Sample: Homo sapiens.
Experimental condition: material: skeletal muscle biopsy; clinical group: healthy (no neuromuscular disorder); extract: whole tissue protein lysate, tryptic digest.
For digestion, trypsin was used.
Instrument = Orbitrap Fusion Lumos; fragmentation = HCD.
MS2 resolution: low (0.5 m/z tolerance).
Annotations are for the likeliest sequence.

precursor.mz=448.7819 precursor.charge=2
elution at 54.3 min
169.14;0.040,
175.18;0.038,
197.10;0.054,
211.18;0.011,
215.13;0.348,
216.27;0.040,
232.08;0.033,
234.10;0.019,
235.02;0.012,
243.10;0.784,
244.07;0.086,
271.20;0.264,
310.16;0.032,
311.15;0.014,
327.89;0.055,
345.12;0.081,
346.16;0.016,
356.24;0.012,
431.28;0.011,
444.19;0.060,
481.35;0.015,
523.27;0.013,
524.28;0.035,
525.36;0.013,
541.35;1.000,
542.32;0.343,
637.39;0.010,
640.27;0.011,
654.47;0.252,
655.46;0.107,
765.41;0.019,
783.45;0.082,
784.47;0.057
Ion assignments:
mz,ion
175.18,y(1)
232.08,y(2)
345.12,y(3)
444.19,y(4)
541.35,y(5)
271.20,y(5)++
654.47,y(6)
327.89,y(6)++
783.45,y(7)
243.10,b(2)
215.13,a(2)
542.32,y(5) M+1
655.46,y(6) M+1
Peptide matches: {"IEIPVIGR": "very high, 99%"}
Calculated mass: 895.5491 Da
Explained intensity: 87%